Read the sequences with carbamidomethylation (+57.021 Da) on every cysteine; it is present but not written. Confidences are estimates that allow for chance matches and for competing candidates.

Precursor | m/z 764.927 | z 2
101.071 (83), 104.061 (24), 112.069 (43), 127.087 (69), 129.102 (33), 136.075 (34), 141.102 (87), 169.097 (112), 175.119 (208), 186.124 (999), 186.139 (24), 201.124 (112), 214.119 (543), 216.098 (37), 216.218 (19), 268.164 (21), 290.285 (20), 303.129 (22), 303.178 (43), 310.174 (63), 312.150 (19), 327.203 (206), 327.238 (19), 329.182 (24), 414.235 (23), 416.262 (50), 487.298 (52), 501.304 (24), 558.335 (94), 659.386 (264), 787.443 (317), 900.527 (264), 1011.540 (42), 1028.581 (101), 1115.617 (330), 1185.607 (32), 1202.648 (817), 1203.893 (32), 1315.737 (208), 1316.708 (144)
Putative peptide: NVLSSQLQTAALQR - 0.99
Monoisotopic mass: 1527.8369 Da | Backbone bonds with an ion: 12 of 13 | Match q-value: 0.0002 | Protein match: Basic membrane protein (TPE_2259, S6A1J5) | Order not fixed by the main ion series: N1-V2
Assigned peaks:
ion	m/z
a_2	186.124
y_11	1202.648
b_2	214.119
y_10	1115.617
y_7	787.443
y_8	900.527
y_6	659.386
y_1	175.119
y_12	1315.737
b_3	327.203
int LS	201.124
y_9	1028.581
y_5	558.335
imm Q	101.071
b_3-NH3	310.174
y_4	487.298
y_3	416.262
y_2	303.178
int SQ	216.098
int SQL	329.182
b_4	414.235
int SSQ	303.129

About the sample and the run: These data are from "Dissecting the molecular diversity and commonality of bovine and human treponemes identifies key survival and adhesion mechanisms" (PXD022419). Conditions of this sample: organism: Treponema pedis; material: cell pellet. Digested with trypsin. Data acquired on Q Exactive.